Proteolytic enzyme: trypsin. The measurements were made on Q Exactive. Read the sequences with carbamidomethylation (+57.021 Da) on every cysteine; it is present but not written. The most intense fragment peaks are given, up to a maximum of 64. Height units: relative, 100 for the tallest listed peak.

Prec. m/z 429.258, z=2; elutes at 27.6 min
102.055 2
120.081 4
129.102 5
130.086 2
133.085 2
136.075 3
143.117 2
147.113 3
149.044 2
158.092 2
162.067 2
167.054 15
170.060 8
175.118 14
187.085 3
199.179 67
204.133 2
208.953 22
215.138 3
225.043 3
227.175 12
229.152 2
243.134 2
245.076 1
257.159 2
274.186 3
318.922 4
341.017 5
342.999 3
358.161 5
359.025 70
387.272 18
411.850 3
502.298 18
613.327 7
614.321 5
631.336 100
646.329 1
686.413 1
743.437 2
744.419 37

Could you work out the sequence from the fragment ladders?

The precursor is at m/z 429.258, its charge is 2+, and its neutral mass is 856.501 Da.

In the y series, reading runs from the C-terminus and begins at water plus a proton (19.018):
y1 175.118: +156.100 = R
y2 274.186: +99.068 = V
y3 387.272: +113.086 = L/I
y4 502.298: +115.026 = D
y5 631.336: +129.038 = E
y6 744.419: +113.083 = L/I
Subtract the last y ion from the whole peptide (MH+): 113.09 = L/I

IIEDLVR matches; calculated mass 856.502 Da. The steps do not tell L from I, so the letters chosen there are not shown by the ladders.

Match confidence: 0.99
Peak identities:
mz,ion
631.336,y(5)
199.179,a(2)
744.419,y(6)
387.272,y(3)
502.298,y(4)
175.118,y(1)
227.175,b(2)
613.327,y(5)-H2O
358.161,int. IED
614.321,y(5)-NH3
274.186,y(2)
215.138,int. IE-CO
257.159,y(2)-NH3
102.055,Imm-E
243.134,int. IE
158.092,y(1)-NH3
245.076,int. ED